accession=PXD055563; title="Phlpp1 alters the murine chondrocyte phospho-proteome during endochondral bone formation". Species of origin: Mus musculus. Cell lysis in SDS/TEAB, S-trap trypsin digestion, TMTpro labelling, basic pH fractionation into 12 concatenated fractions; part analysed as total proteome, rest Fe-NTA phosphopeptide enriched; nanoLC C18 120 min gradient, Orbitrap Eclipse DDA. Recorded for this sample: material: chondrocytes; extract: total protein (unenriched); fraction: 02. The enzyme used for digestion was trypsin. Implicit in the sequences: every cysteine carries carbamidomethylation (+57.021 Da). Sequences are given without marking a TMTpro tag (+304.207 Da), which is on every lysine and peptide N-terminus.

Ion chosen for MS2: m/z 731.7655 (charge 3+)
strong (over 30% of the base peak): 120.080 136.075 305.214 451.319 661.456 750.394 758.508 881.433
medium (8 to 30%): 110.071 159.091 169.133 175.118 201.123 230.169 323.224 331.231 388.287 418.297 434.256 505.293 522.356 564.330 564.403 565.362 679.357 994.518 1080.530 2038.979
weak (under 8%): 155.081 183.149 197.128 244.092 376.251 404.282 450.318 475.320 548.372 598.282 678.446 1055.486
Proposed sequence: ASTN(deam)AMLISAGLPPLK
Conf.: very high, 99%
Modifications: deamidation on N4
Formula: C86[13C]14H171N19[15N]4O28S
Calculated mass: 2192.2736 Da
Mass error: +0.5 ppm
Cleavages seen: 10 of 15
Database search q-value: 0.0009
Stretches of unproven order: S2-T3, I8-L12
Annotated peaks:
- y1, 451.319
- y2, 564.403
- y3, 661.456
- y3++, 331.231
- y4, 758.508
- b1, 376.251
- b3, 564.330
- b4, 679.357
- b5, 750.394
- b6, 881.433
- b7, 994.518
- int(IS), 201.123
- whole tag, 305.214